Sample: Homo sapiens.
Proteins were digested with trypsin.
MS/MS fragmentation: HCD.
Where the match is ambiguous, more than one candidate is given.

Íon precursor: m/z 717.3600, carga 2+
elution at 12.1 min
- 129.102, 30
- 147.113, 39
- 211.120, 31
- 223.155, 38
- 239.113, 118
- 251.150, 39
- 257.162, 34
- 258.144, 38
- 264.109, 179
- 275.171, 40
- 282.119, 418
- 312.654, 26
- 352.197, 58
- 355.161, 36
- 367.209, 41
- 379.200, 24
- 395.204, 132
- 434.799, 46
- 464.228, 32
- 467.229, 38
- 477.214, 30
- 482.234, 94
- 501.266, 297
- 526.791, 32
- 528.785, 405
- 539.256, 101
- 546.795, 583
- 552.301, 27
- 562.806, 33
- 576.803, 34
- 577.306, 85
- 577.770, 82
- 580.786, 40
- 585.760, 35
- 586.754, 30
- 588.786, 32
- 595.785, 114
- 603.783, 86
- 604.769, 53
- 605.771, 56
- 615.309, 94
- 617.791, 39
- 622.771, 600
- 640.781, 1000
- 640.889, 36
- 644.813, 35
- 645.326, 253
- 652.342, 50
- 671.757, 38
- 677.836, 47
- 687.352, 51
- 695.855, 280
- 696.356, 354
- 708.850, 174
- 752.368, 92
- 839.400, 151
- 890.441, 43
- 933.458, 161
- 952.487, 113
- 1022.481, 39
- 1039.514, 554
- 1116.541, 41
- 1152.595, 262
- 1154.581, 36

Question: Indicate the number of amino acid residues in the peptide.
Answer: Peptide length = 12 residues.

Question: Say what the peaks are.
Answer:
ion	m/z
y9	1039.514
b2	282.119
y4	501.266
y10	1152.595
y11(2+)	645.326
b2-H2O	264.109
parent-NH3(2+)	708.850
b8	933.458
y7	839.400
b3	395.204
y8	952.487
y5	615.309
b4	482.234
y6	752.368
b5-H2O	577.306
a3	367.209
y2	275.171
y1	147.113
internal HL	251.150
y9-NH3	1022.481
b8(2+)	467.229
internal HL-CO	223.155
y2-NH3	258.144
internal PEQ	355.161
y10(2+)	576.803
y2-H2O	257.162
b4-H2O	464.228
y1-H2O	129.102

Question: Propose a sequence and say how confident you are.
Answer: {"[Carbamyl]-THLSLSHNPEQK": 0.99}

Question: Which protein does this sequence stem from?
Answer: C-1-tetrahydrofolate synthase, cytoplasmic (MTHFD1, P11586), residues 867 to 878.

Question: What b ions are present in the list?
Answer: b2, b3, b4 and b8.

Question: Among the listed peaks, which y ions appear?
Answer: y1, y2, y4, y5, y6, y7, y8, y9, y10 and y11.